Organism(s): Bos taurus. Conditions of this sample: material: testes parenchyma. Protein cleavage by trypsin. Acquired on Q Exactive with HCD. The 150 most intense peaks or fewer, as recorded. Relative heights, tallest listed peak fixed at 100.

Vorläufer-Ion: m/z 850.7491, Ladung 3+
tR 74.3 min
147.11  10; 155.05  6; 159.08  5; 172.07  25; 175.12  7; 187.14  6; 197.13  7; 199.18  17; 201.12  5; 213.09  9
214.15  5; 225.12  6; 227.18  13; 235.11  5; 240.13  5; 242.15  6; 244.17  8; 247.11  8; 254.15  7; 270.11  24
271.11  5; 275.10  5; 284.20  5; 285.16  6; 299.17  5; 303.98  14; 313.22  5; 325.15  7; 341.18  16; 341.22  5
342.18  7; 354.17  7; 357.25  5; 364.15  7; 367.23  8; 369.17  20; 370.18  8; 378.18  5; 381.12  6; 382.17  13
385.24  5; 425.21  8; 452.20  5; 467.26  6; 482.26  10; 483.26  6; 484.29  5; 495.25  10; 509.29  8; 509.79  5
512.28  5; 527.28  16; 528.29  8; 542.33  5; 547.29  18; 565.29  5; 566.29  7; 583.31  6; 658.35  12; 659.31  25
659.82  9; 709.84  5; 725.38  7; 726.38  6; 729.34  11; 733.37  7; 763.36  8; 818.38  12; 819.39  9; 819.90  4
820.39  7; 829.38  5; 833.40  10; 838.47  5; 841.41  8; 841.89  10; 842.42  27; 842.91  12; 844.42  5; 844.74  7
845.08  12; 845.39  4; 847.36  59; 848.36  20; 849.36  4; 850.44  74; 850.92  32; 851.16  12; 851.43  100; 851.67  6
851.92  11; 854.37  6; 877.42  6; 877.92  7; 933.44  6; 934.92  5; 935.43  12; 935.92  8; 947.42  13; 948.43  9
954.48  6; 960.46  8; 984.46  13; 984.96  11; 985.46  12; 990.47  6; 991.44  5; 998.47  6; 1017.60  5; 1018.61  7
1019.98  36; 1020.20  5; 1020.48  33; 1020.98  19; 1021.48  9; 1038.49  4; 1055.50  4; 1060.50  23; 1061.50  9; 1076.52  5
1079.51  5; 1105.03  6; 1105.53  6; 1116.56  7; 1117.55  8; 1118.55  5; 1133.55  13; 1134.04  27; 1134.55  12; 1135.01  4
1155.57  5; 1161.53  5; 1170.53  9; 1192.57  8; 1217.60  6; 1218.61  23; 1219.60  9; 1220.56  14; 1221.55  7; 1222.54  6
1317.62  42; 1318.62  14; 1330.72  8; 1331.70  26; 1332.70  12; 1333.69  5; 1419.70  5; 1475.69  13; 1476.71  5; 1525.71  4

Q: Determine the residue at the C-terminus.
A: K (lysine).

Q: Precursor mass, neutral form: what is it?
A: Taking the proton mass 1.00728 off the m/z and then multiplying by 3 gives 2549.225 Da.

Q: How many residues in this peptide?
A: Its length is 24 residues.

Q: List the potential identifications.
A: GNLGGIAVDDISINNHIPQEDC[+57.0215]AK (prob. 0.98)

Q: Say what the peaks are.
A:
* 147.11 = y1
* 155.05 = b2-NH3
* 172.07 = b2
* 201.12 = y2-NH3
* 242.15 = int(GIA)
* 247.11 = y4(2+)
* 284.20 = int(IAV)
* 285.16 = b3
* 299.17 = int(GGIA)
* 325.15 = b4-NH3
* 378.18 = y3
* 382.17 = b5-NH3
* 484.29 = a6
* 495.25 = b6-NH3
* 512.28 = b6
* 566.29 = b7-NH3
* 763.36 = y13(2+)
* 844.74 = prec-H2O(3+)
* 845.08 = prec-NH3(3+)
* 847.36 = y7
* 848.36 = y7 13C
* 849.36 = y7 13C2
* 877.42 = y15(2+)
* 877.92 = y15(2+) 13C
* 934.92 = y16(2+)
* 960.46 = y8
* 984.46 = y17(2+)
* 984.96 = y17(2+) 13C
* 985.46 = y17(2+) 13C2
* 1019.98 = y18(2+)
* 1020.48 = y18(2+) 13C
* 1020.98 = y18(2+) 13C2
* 1021.48 = y18(2+) 13C3
* 1076.52 = y19(2+)
* 1079.51 = y9-H2O
* 1105.03 = y20(2+)
* 1105.53 = y20(2+) 13C
* 1133.55 = y21(2+)
* 1134.04 = y21(2+) 13C
* 1134.55 = y21(2+) 13C2
* 1525.71 = y13

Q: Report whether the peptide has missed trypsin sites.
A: No.